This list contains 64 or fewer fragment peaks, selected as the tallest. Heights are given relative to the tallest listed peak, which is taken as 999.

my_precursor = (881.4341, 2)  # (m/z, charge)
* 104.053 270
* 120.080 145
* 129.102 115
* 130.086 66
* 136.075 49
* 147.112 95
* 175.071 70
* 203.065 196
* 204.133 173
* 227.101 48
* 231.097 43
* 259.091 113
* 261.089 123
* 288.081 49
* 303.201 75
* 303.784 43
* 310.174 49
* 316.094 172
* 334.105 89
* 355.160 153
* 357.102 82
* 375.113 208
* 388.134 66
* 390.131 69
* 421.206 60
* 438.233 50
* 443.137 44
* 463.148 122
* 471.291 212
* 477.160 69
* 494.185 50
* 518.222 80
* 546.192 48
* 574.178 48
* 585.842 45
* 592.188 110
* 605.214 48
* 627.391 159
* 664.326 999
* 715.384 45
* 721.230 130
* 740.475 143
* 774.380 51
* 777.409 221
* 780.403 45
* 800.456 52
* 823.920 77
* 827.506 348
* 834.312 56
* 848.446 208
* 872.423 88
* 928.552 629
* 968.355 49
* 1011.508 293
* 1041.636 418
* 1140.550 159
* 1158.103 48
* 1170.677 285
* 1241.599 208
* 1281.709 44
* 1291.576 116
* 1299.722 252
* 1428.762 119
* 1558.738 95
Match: DSMEEELTSLRPAVGK [very high, 99%]
Modified residues: none
Formula: C73H124N20O28S
Calculated monoisotopic mass: 1760.8615 Da
Cleavages seen: 14 of 15
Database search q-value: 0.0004
Order taken from the database: P12-A13
Annotation: y1 = 147.112, y2 = 204.133, y3 = 303.201, y5 = 471.291, y6 = 627.391, y7 = 740.475, y8 = 827.506, y9 = 928.552, y10 = 1041.636, y11 = 1170.677, y11^2 = 585.842, y12 = 1299.722, y13 = 1428.762, y14^2 = 780.403, y15^2 = 823.920, b2 = 203.065, b3 = 334.105, b4 = 463.148, b5 = 592.188, b6 = 721.230, b7 = 834.312, b11 = 1291.576, b14 = 1558.738, y1-H2O = 129.102, y1-NH3 = 130.086, y12-H2O = 1281.709, b3-H2O = 316.094, b5-H2O = 574.178, a2 = 175.071, precursor-H2O^2 = 872.423, EE-CO internal = 231.097, EE internal = 259.091, ME internal = 261.089, EEE internal = 388.134, MEE internal = 390.131, SMEE internal = 477.160, Imm-M = 104.053
Probably mixed in: SDGDFTEYALPEQYK (2+, m/z 881.89): y2 = 310.174, b4 = 375.113, y3 = 438.233, y5 = 664.326, y6 = 777.409, y7 = 848.446, y8 = 1011.508, y9 = 1140.550, y10 = 1241.599

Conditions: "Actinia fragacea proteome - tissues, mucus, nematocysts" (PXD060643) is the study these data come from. Sample from Actinia fragacea. Recorded for this sample: extract: SDT buffer protein extract, trypsin digest. Proteolysis: trypsin. The instrument was Q Exactive HF, and the fragmentation method was HCD.